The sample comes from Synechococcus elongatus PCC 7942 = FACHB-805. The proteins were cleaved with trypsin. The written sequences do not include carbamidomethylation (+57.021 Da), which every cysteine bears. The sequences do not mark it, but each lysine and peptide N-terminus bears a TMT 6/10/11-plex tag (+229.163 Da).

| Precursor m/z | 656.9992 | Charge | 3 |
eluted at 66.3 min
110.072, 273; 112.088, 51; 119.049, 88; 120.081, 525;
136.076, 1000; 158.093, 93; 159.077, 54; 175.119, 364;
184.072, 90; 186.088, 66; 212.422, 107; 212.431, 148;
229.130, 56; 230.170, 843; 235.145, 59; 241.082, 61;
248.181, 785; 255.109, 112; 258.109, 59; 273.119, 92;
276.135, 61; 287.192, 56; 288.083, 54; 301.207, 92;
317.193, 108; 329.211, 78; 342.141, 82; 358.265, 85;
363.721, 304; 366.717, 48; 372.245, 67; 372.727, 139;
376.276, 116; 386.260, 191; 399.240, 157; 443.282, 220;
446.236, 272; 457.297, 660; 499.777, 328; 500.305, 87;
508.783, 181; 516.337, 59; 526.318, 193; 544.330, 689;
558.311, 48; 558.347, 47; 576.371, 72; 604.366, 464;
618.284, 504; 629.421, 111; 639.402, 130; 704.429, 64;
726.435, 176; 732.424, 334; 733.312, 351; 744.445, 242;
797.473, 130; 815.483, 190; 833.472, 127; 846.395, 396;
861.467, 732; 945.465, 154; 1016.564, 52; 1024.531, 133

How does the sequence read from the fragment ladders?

The neutral mass is 1967.976 Da for the 3+ precursor at m/z 656.9992.

With water plus a proton (19.018) as the starting point, the y ladder from the C-terminus reads:
y1 175.119: +156.101 = R
y3 317.193: +142.074 = a gap consistent with A + A
y4 446.236: +129.043 = E
y6 618.284: +172.048 = a gap that may be D + G (this step gives no order)
y7 733.312: +115.028 = D
y8 846.395: +113.083 = L/I
y9 945.465: +99.070 = V
From the end of the y ladder to the whole peptide (MH+): 1023.52 = a stretch that the mass alone does not identify

Reading the b ions from the N-terminus, with a proton (1.007) as the start:
b1 287.192: +286.185 = G with the terminal +229.16
b2 386.260: +99.068 = V
b3 457.297: +71.037 = A
b4 604.366: +147.069 = F
b5 732.424: +128.058 = Q
b6 861.467: +129.043 = E
b7 1024.531: +163.064 = Y

These steps get as far as GVAFQEYVLD{172.048}E{142.074}R, leaving the gaps open. Mass does not tell L from I, so L stands for either.

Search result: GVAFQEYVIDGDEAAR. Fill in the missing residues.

Gap 172.048 -> GD (172.048)
Gap 142.074 -> AA (142.074)
The peptide's calculated mass is 1967.979 Da.

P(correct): 99%
Peak labels: 175.119 [y1 +R] | 317.193 [y3 +AA] | 446.236 [y4 +E] | 618.284 [y6 +GD] | 733.312 [y7 +D] | 846.395 [y8 +I] | 945.465 [y9 +V] | 287.192 [b1 +G] | 386.260 [b2 +V] | 457.297 [b3 +A] | 604.366 [b4 +F] | 732.424 [b5 +Q] | 861.467 [b6 +E] | 1024.531 [b7 +Y] | 158.093 [y1-17] | 229.130 [y2-17] | 358.265 [a2] | 576.371 [a4] | 704.429 [a5] | 833.472 [a6] | 258.109 [internal-QE] | 276.135 [internal-FQ] | 288.083 [internal-DGD] | 112.088 [imm. R-17] | 120.081 [imm. F] | 136.076 [imm. Y] | 230.170 [cleaved tag]